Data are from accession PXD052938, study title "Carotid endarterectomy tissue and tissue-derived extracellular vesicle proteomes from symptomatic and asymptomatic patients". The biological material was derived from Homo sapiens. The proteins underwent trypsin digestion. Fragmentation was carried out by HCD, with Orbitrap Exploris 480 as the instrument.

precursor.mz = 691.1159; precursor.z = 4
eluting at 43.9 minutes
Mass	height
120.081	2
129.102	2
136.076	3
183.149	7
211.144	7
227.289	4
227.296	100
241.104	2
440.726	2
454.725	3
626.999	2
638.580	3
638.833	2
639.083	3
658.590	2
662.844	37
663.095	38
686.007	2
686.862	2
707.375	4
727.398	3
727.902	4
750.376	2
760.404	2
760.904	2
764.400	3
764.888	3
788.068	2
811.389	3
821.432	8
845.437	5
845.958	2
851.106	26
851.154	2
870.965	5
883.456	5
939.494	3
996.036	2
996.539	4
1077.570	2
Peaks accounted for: 129.102 (y1-H2O+) | 136.076 (Y immonium) | 183.149 (a2+) | 211.144 (b2+) | 638.580 (y22++++) | 638.833 (y22++++ iso1) | 639.083 (y22++++ iso2) | 662.844 (y23++++) | 663.095 (y23++++ iso1) | 686.862 (parent-NH3++++) | 707.375 (y13++) | 764.400 (y20+++) | 764.888 (y14++) | 788.068 (b20+++) | 811.389 (internal-PYHYIH) | 821.432 (y15++) | 851.106 (y22+++) | 870.965 (y16++) | 883.456 (y23+++) | 939.494 (y17++) | 996.036 (y18++) | 996.539 (y18++ iso1) | 1077.570 (y19++)
First choice: IPPYHYIHVLDQNSNVSRVEVGPK
Probability correct: 0.90
Formula: C125H193N35O36
Error: -0.1 ppm
Share of listed intensity explained: 55%
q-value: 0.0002
From protein: Major vault protein (MVP, Q14764)
Protein positions: 10-33